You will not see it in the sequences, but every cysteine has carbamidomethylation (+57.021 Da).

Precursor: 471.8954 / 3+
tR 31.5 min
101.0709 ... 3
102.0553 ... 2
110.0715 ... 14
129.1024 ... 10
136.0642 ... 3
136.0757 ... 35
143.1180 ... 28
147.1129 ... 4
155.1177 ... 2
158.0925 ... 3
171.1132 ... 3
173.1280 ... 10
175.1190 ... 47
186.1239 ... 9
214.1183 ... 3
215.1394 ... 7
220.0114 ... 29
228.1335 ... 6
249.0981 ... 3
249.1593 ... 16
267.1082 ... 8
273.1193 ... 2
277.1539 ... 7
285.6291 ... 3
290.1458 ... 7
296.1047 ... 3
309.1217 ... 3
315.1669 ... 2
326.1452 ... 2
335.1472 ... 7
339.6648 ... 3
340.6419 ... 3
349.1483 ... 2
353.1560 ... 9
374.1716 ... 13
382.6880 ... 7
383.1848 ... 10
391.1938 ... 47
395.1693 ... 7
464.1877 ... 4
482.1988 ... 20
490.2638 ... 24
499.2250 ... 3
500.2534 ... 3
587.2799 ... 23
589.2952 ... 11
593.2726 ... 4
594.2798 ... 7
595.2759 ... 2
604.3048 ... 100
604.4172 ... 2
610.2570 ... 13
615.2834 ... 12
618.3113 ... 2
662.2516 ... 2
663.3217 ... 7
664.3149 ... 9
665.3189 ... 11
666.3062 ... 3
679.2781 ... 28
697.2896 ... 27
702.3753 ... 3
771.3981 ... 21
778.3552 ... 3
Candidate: SQHEQSINVTDR (confidence 99%)
Molecular formula: C56H92N20O23 | Precursor mass error: -0.0 ppm | Bonds covered: 9 of 11 | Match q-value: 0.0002 | Precursor neutral mass: 1412.664 Da | Residues whose order the peaks leave open: S1-H3
Fragment matches:
mz,ion
604.3048,y5
175.1190,y1
391.1938,y3
679.2781,b6-H2O
697.2896,b6
490.2638,y4
587.2799,y5-NH3
482.1988,b4
110.0715,H immonium
610.2570,b5
186.1239,int. NV-CO
353.1560,b3
267.1082,int. HE
335.1472,b3-H2O
290.1458,y2
395.1693,int. QHE
228.1335,int. IN
464.1877,b4-H2O
214.1183,int. NV
249.0981,int. HE-H2O
158.0925,y1-NH3
101.0709,Q immonium
349.1483,b6++
273.1193,y2-NH3
315.1669,int. SIN
102.0553,E immonium

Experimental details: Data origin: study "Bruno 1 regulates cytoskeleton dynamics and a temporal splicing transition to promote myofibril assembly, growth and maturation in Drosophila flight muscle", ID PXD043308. The material is from Drosophila melanogaster. Conditions of this sample: material: flight muscle. Cleaved with trypsin. Fragment spectra were generated by HCD and measured on Q Exactive HF.